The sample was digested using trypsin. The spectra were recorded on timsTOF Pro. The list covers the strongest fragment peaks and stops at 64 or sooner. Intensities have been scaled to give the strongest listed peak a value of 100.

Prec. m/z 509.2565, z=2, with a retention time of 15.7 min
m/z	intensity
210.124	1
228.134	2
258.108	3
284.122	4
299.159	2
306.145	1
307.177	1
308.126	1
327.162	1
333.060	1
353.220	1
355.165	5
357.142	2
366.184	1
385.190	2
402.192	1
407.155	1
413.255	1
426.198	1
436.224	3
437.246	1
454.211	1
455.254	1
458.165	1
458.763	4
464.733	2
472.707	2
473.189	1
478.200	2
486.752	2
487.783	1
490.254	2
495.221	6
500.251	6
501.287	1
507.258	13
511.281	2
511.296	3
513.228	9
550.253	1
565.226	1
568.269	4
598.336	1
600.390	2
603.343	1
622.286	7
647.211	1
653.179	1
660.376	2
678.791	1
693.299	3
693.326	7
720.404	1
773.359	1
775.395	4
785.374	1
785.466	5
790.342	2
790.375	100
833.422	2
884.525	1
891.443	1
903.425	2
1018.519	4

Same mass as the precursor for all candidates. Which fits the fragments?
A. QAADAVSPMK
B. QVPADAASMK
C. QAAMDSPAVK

Pick B, QVPADAASMK.

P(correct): 99%
Identified fragments: 210.124 b2-H2O; 228.134 b2; 258.108 internal ADA; 284.122 internal PAD; 307.177 b3-H2O; 426.198 internal PADAA; 436.224 y4; 500.251 prec-H2O^2; 507.258 y5; 513.228 internal PADAAS; 622.286 y6; 693.326 y7; 790.375 y8